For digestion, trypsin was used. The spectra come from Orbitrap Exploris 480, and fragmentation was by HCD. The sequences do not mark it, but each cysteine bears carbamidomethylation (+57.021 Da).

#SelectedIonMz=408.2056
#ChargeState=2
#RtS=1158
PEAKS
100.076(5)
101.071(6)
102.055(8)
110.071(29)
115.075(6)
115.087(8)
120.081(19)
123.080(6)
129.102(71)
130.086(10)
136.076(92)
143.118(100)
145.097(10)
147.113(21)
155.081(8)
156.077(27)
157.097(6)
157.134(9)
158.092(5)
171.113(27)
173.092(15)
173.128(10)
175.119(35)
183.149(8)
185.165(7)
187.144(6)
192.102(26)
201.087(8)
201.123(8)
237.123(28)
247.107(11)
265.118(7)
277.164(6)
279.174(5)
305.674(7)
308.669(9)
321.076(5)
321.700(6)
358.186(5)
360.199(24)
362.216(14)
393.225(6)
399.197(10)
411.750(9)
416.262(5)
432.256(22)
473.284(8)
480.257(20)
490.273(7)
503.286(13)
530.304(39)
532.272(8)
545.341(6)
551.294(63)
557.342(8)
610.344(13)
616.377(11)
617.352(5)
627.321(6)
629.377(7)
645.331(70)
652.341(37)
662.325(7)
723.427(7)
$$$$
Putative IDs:
1) YTASFAR (confidence 98%)
Modified residues: none
Chemical formula: C37H54N10O11
Error: -0.9 ppm
Order not fixed by the main ion series: F5-A6
Ion assignments: y(1)+ = 175.119, y(3)+ = 393.225, y(4)+ = 480.257, y(5)+ = 551.294, y(6)+ = 652.341, b(2)+ = 265.118, y(1)-NH3+ = 158.092, b(2)-H2O+ = 247.107, a(2)+ = 237.123, p-H2O++ = 399.197, F immonium = 120.081, Y immonium = 136.076